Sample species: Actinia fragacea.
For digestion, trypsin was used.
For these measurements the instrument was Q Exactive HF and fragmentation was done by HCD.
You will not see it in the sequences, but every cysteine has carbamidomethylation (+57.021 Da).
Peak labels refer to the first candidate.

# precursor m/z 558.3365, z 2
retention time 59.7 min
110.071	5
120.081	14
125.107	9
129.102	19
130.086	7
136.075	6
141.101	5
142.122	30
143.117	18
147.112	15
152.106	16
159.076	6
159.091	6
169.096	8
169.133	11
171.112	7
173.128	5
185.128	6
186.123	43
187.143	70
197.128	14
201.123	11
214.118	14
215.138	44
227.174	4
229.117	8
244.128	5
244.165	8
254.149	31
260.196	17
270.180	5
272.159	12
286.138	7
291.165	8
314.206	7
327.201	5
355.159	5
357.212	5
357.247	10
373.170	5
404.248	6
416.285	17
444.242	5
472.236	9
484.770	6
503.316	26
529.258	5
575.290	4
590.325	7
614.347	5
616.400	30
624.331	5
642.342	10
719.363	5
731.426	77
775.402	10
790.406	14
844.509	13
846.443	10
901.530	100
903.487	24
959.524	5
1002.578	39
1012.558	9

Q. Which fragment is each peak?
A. 147.112 = y(1) +K; 260.196 = y(2) +L; 416.285 = y(4) +GV; 503.316 = y(5) +S; 616.400 = y(6) +L; 731.426 = y(7) +D; 844.509 = y(8) +I; 901.530 = y(9) +G; 1002.578 = y(10) +T; 215.138 = b(2) +LT; 272.159 = b(3) +G; 129.102 = y(1)-H2O; 130.086 = y(1)-NH3; 357.212 = y(7)-H2O²⁺; 197.128 = b(2)-H2O; 254.149 = b(3)-H2O; 187.143 = a(2); 244.165 = a(3); 143.117 = int GI-CO; 159.076 = int TG; 171.112 = int GI; 173.128 = int LS-CO; 201.123 = int LS; 229.117 = int ID; 244.128 = int SGV; 270.180 = int GVL; 286.138 = int GID; 373.170 = int DLSG

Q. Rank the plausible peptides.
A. LTGIDLSGVLK, very strong, 99%